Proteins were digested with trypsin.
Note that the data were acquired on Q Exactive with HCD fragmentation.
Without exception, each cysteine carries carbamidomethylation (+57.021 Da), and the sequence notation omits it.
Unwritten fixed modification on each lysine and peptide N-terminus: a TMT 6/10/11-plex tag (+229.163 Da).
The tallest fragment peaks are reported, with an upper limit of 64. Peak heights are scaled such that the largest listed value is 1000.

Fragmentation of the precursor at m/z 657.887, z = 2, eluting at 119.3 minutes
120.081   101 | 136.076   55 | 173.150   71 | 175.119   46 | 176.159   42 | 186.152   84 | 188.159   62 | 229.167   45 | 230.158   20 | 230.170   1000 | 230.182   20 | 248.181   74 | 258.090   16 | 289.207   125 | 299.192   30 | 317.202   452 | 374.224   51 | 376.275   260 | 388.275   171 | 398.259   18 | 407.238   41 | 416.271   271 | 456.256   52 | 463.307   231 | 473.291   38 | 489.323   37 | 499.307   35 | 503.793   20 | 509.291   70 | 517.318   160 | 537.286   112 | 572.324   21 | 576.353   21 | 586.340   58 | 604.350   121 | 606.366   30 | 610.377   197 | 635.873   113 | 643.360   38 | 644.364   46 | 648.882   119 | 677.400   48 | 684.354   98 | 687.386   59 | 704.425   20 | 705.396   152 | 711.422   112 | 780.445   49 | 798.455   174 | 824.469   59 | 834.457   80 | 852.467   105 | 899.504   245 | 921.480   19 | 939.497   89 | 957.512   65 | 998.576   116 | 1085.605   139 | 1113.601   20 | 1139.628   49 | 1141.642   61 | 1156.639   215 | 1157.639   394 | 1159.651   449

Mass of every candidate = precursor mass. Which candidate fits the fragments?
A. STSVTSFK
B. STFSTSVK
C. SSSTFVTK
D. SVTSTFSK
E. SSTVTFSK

Answer: D
The b and y ion matches total 8 for A, 4 for B, 4 for C, 14 for D and 10 for E.

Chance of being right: 99%
Peak annotations: {"120.081": "F immonium", "230.170": "cleaved tag", "289.207": "a(1)", "317.202": "b(1)", "376.275": "y(1)", "388.275": "a(2)", "398.259": "b(2)-H2O", "416.271": "b(2)", "463.307": "y(2)", "489.323": "a(3)", "499.307": "b(3)-H2O", "517.318": "b(3)", "576.353": "a(4)", "586.340": "b(4)-H2O", "604.350": "b(4)", "610.377": "y(3)", "648.882": "precursor-H2O++", "677.400": "a(5)", "687.386": "b(5)-H2O", "705.396": "b(5)", "711.422": "y(4)", "780.445": "y(5)-H2O", "798.455": "y(5)", "824.469": "a(6)", "834.457": "b(6)-H2O", "852.467": "b(6)", "899.504": "y(6)", "921.480": "b(7)-H2O", "939.497": "b(7)", "998.576": "y(7)"}